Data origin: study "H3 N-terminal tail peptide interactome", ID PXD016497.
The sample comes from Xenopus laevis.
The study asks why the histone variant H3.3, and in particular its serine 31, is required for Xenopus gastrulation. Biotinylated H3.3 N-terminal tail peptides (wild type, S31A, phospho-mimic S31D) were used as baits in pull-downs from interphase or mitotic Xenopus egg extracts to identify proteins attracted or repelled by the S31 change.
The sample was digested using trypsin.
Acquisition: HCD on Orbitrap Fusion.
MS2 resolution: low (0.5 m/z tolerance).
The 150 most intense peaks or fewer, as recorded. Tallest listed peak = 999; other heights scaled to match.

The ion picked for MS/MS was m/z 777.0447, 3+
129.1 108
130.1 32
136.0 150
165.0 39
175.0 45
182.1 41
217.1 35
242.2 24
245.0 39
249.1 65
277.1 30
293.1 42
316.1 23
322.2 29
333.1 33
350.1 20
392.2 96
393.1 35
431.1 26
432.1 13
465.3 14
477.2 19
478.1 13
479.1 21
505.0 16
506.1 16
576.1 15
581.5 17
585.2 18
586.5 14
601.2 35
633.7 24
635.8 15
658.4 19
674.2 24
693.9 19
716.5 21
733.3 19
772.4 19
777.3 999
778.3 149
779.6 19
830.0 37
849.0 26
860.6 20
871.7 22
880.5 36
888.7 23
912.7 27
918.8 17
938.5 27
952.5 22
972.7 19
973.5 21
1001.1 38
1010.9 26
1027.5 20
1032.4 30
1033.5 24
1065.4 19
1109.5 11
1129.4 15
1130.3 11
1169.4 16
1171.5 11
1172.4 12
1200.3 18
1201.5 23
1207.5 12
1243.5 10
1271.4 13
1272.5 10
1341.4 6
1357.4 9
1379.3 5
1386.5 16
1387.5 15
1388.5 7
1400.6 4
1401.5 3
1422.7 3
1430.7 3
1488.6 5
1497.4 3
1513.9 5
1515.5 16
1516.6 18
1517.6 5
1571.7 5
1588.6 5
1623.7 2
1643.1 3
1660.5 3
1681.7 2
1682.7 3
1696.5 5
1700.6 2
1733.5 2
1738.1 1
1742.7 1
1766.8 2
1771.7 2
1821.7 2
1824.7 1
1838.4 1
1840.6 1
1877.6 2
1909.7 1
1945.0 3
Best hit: YLDLKPFADHPKYPFADEY
Reliability: 0.99
Formula: C113H153N23O31
Calculated mass: 2328.1103 Da
Precursor mass error: +0.9 ppm
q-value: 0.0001
From protein: Rho crystallin (akr1c2.L, Q7ZXN5)
Neutral mass: 2328.112 Da
Fragment matches: 136.0 immonium Y, 392.2 b3+, 249.1 a2+, 293.1 y2-H2O+, 182.1 y1+, 1001.1 b17-H2O++, 393.1 b3+ isotope, 601.2 b10++, 277.1 b2+, 1032.4 y8+, 849.0 y14++, 633.7 y10++, 1033.5 y8+ isotope, 952.5 b16++, 1027.5 y17++, 477.2 a4+, 1129.4 y9+, 1130.3 y9+ isotope, 1696.5 y14+, 1571.7 b13-NH3+, 1588.6 b13+